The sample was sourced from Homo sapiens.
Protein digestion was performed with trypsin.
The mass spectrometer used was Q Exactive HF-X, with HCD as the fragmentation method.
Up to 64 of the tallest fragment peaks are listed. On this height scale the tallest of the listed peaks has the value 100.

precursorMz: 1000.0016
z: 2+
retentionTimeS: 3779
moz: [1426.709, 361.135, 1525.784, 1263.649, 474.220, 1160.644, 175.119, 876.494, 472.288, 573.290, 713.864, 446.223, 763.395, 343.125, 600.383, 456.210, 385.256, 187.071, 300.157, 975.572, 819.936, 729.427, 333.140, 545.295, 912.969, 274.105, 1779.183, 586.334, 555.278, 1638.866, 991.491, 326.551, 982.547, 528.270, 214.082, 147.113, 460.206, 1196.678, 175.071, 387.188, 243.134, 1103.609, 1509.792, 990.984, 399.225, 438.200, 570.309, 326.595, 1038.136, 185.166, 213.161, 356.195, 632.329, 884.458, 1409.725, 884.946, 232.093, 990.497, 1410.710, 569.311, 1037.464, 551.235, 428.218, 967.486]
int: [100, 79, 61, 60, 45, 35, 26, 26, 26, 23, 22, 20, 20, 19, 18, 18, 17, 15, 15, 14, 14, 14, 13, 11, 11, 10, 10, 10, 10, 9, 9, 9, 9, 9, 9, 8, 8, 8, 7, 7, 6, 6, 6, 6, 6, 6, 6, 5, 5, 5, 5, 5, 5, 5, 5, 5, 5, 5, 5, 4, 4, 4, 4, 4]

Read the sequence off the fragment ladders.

The precursor at m/z 1000.0016 with charge 2+ has a neutral mass of 1997.989 Da.

The y-ion series, read from the C-terminus, with a start of 19.018 (water plus a proton):
y1 175.119: +156.101 = R
y3 385.256: +210.137 = possibly L/I + P
y4 472.288: +87.032 = S
y5 600.383: +128.095 = K
y6 729.427: +129.044 = E
y7 876.494: +147.067 = F
y? 1160.644: +284.150 = possibly Q + R
y? 1263.649: +103.005 = C
y? 1426.709: +163.060 = Y
y? 1525.784: +99.075 = V
y? 1638.866: +113.082 = L/I
The gap from the last y ion to the whole peptide (MH+) is 360.13, which corresponds to an unread stretch

Reading the b ions from the N-terminus, with a proton (1.007) as the start:
b2 175.071: +174.064 = possibly A + C, or S + S
b3 232.093: +57.022 = G
b4 361.135: +129.042 = E
b5 474.220: +113.085 = L/I
b6 573.290: +99.070 = V

That gives <gap 174.064>GELVYC<gap 284.150>FEKS<gap 210.137>R; these steps do not settle the rest. Any L could be I.

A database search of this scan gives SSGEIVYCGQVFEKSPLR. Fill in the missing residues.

174.064: SS, 174.064 by calculation
284.150: GQV, 284.148 by calculation
210.137: PL, 210.137 by calculation
The whole peptide comes to 1997.988 Da, against 1997.989 measured.

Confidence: 0.99
Assignments: 175.12 = y1+, 385.26 = y3+, 472.29 = y4+, 600.38 = y5+, 729.43 = y6+, 876.49 = y7+, 1160.64 = y10+, 1263.65 = y11+, 632.33 = y11++, 1426.71 = y12+, 713.86 = y12++, 1525.78 = y13+, 763.40 = y13++, 1638.87 = y14+, 819.94 = y14++, 884.46 = y15++, 912.97 = y16++, 175.07 = b2+, 232.09 = b3+, 361.14 = b4+, 474.22 = b5+, 573.29 = b6+, 214.08 = b3-H2O+, 343.13 = b4-H2O+, 456.21 = b5-H2O+, 555.28 = b6-H2O+, 333.14 = a4+, 446.22 = a5+, 545.30 = a6+, 991.49 = parent-NH3++, 185.17 = int. IV-CO, 187.07 = int. GE, 213.16 = int. IV, 243.13 = int. EI, 274.11 = int. SGE, 300.16 = int. GEI, 387.19 = int. SGEI, 399.23 = int. GEIV